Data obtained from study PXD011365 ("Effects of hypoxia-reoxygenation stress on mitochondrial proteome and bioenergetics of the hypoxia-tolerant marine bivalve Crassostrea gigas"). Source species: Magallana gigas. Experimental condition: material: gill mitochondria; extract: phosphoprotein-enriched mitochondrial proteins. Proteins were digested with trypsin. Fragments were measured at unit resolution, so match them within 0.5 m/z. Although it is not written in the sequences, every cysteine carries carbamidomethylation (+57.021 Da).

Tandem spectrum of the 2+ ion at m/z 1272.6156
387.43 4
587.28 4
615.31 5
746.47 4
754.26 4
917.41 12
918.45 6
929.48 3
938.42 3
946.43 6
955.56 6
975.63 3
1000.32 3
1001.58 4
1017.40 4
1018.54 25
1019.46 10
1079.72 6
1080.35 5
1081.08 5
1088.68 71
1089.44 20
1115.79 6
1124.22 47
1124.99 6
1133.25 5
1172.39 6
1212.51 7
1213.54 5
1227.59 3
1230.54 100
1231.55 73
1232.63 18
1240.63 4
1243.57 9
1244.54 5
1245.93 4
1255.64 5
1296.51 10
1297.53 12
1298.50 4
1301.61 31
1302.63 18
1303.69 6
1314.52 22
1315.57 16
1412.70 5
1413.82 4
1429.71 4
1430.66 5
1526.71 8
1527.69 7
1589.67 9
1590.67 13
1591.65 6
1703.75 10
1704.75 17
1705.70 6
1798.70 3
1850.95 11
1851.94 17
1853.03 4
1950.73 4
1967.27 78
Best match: SPIAPEVFNCQAPDTGNMEVIVR (prob. 0.99)
Chemical formula: C109H174N30O36S2
Error: +0.7 ppm
Share of listed intensity explained: 67%
Cleavages seen: 14 of 22
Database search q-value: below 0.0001
Ion assignments:
387.43 4 "y3"
587.28 4 "?"
615.31 5 "y5"
746.47 4 "y6"
754.26 4 "?"
917.41 12 "y8"
918.45 6 "y8 13C"
929.48 3 "?"
938.42 3 "b9-NH3"
946.43 6 "?"
955.56 6 "b9"
975.63 3 "y17²⁺"
1000.32 3 "?"
1001.58 4 "y9-NH3"
1017.40 4 "?"
1018.54 25 "y9"
1019.46 10 "y9 13C"
1079.72 6 "?"
1080.35 5 "?"
1081.08 5 "?"
1088.68 71 "y19²⁺"
1089.44 20 "?"
1115.79 6 "?"
1124.22 47 "y20²⁺"
1124.99 6 "?"
1133.25 5 "?"
1172.39 6 "?"
1212.51 7 "y11-H2O"
1213.54 5 "?"
1227.59 3 "?"
1230.54 100 "y11"
1231.55 73 "y11 13C"
1232.63 18 "?"
1240.63 4 "?"
1243.57 9 "b11"
1244.54 5 "b11 13C"
1245.93 4 "?"
1255.64 5 "?"
1296.51 10 "b12-H2O"
1297.53 12 "b12-NH3"
1298.50 4 "b12-NH3 13C"
1301.61 31 "y12"
1302.63 18 "y12 13C"
1303.69 6 "?"
1314.52 22 "b12"
1315.57 16 "b12 13C"
1412.70 5 "y13-NH3"
1413.82 4 "y13-NH3 13C"
1429.71 4 "y13"
1430.66 5 "?"
1526.71 8 "b14"
1527.69 7 "b14 13C"
1589.67 9 "y14"
1590.67 13 "?"
1591.65 6 "?"
1703.75 10 "y15"
1704.75 17 "?"
1705.70 6 "?"
1798.70 3 "b17"
1850.95 11 "y16"
1851.94 17 "?"
1853.03 4 "?"
1950.73 4 "?"
1967.27 78 "?"